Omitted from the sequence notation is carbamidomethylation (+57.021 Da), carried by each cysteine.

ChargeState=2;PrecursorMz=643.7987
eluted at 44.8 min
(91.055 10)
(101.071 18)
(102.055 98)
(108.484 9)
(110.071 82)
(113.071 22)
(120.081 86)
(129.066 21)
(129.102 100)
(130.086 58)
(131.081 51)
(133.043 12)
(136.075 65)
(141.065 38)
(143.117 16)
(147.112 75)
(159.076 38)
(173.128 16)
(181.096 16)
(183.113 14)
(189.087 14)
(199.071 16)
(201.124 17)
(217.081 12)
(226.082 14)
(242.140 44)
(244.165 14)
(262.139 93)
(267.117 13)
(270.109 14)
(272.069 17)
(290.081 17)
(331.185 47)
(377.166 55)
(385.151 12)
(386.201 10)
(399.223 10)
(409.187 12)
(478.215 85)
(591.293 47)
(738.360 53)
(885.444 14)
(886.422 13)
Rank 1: ASENFFITN(deam)DK (near certain, 99%)
PTMs: deamidation on N9
Molecular formula: C57H83N13O21
Monoisotopic mass: 1285.5826 Da
Share of listed intensity explained: 64%
Protein match: Aspartate ammonia-lyase (aspA, P56149)
Precursor neutral mass: 1285.583 Da
Order not fixed by the main ion series: A1-S2, E3-N4
Identified fragments:
y1-H2O 129.102
Imm-E 102.055
y2 262.139
Imm-F 120.081
y4 478.215
y1 147.112
y1-NH3 130.086
y3 377.166
y6 738.360
a2 131.081
y5 591.293
b2 159.076
b2-H2O 141.065
internal SE-H2O 199.071
y7 885.444
internal SE-CO 189.087
b3-H2O 270.109
internal NFF 409.187
internal SE 217.081

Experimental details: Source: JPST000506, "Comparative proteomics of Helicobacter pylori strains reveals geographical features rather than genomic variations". Sample conditions: organism: Helicobacter pylori. For digestion, trypsin was used.